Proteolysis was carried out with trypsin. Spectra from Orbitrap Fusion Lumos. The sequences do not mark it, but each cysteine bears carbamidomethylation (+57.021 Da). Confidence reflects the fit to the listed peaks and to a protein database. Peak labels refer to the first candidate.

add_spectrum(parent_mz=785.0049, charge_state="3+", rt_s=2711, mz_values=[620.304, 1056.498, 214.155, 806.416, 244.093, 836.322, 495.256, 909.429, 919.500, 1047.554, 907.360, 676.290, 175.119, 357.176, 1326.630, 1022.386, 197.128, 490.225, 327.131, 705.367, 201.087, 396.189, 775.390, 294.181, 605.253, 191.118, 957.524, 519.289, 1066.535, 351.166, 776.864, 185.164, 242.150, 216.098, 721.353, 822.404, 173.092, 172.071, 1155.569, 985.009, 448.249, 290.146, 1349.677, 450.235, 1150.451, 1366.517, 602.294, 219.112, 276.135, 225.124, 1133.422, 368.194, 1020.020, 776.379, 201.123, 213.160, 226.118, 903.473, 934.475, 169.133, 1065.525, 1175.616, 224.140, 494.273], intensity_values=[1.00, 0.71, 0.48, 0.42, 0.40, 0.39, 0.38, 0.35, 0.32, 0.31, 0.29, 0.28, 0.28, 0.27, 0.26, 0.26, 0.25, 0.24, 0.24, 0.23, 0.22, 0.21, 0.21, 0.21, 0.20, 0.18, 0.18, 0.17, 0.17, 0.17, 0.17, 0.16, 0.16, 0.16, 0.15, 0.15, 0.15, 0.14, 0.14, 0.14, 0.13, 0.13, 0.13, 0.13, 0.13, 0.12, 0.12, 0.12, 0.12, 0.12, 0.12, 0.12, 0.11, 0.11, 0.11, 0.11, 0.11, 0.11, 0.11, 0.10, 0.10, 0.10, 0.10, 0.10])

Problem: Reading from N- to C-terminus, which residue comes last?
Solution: Arginine, symbol R.

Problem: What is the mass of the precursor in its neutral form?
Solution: From (m/z − 1.00728) × 3 we get 2351.993 Da.

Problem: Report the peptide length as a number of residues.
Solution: It has 20 residues.

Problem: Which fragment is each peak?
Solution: 175.119 = y1, 290.146 = y2, 490.225 = y4, 605.253 = y5, 676.290 = y6, 836.322 = y7, 907.360 = y8, 1022.386 = y9, 1150.451 = y10, 1366.517 = y12, 244.093 = b2, 357.176 = b3, 1133.422 = y10-NH3, 216.098 = a2

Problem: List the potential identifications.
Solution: NELFQNLQSEQDACADAEDR
Estimated confidence: 0.99

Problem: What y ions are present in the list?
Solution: y1, y2, y4, y5, y6, y7, y8, y9, y10 and y12.